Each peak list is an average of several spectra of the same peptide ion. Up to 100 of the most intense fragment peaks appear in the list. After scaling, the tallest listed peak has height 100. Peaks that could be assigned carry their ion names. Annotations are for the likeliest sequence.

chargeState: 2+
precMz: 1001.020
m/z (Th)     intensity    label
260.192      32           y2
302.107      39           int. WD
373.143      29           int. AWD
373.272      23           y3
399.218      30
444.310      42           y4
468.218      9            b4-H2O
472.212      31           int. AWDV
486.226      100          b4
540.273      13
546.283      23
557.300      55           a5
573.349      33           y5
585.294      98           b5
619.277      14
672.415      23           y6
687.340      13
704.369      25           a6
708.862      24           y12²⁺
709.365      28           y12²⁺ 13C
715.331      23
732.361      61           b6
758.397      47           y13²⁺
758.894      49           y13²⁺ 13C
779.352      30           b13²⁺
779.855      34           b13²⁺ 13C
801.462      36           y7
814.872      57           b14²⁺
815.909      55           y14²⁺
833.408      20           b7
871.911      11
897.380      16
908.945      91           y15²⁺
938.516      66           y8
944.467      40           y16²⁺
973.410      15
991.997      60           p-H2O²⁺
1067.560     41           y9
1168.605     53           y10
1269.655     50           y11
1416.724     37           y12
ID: LAWDVFTTEHEVEAILK
Certainty: 0.99
Molecular formula: C93H141N21O28
Theoretical neutral mass: 2000.0255 Da
Stretches of unproven order: L16-K17

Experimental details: Sample organism: Zea mays. Dissociation method: CID.